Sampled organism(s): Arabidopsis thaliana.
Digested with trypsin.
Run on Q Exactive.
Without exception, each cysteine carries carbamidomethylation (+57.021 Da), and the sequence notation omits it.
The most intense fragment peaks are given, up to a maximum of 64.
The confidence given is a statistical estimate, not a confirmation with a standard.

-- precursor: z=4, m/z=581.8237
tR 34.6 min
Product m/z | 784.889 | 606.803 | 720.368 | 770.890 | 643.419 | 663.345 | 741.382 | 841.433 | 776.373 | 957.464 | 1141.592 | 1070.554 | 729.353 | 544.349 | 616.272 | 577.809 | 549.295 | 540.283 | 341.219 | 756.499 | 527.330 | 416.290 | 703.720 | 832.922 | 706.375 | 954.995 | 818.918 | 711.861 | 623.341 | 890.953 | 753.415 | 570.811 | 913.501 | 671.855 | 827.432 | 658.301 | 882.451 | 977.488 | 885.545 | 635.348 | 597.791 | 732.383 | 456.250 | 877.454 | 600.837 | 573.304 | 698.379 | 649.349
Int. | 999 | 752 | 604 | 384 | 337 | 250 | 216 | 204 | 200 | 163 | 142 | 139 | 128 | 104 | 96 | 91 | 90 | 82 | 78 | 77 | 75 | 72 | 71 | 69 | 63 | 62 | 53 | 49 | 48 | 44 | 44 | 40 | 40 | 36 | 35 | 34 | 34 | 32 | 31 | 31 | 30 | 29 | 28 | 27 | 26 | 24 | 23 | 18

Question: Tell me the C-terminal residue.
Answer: Lysine (K)

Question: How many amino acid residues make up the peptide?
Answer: Length: 20 residues.

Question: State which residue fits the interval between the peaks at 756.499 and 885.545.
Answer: The step is 129.046; glutamate (E) has residue mass 129.043 and matches it.

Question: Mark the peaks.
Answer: 416.290 y4, 544.349 y5, 643.419 y6, 756.499 y7, 885.545 y8, 671.855 y12 2+, 456.250 b4, 549.295 b9 2+, 606.803 b10 2+, 663.345 b11 2+, 720.368 b12 2+, 784.889 b13 2+, 841.433 b14 2+, 890.953 b15 2+, 954.995 b16 2+, 540.283 b9-H2O 2+, 597.791 b10-H2O 2+, 711.861 b12-NH3 2+, 776.373 b13-NH3 2+, 832.922 b14-NH3 2+, 882.451 b15-NH3 2+, 341.219 internal VLQ

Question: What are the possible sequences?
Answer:
1. AREVLQREDDLNEIVQLVGK (confident)

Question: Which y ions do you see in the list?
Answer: y4, y5, y6, y7, y8 and y12.

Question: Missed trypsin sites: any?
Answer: The sequence shows 2: after R2 and R7.